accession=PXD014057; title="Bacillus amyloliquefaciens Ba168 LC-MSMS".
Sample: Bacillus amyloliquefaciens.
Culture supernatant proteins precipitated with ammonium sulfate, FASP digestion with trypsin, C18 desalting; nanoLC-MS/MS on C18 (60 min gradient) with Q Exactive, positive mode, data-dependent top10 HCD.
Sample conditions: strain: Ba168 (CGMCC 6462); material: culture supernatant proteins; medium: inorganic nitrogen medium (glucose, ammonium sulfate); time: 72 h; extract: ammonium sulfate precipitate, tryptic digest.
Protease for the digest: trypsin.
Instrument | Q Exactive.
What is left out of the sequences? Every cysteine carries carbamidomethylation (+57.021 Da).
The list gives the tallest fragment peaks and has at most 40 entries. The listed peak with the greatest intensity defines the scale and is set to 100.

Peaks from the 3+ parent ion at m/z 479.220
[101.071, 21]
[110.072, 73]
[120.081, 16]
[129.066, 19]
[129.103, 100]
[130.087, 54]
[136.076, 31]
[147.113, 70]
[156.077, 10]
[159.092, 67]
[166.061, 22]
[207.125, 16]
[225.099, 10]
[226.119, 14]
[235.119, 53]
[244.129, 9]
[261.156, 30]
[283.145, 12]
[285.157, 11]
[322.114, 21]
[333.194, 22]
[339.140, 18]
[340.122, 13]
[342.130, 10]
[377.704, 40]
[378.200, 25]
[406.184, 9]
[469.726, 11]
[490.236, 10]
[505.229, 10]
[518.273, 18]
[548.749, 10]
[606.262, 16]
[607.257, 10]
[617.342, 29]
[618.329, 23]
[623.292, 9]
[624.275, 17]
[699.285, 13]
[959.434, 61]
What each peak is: 147.113 -> y1 +K; 261.156 -> y2 +N; 505.229 -> y4 +ED; 959.434 -> y8; 548.749 -> y9++ +H; 129.066 -> b2 +AG; 129.103 -> y1-H2O; 130.087 -> y1-NH3; 244.129 -> y2-NH3; 225.099 -> b3-H2O; 101.071 -> a2; 342.130 -> internal PED; 406.184 -> internal GNPH; 699.285 -> internal PEDIED; 110.072 -> Imm-H
First choice: AGNPHPEDIEDNK
P(correct): 99%
Not ruled out: none close
Mods: none
Calculated monoisotopic mass: 1434.6375 Da
Bonds covered: 6 of 12
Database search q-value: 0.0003
Neutral mass: 1434.638 Da
Order not shown by the fragments: A1-G2, N3-P4, P6-I9, E10-D11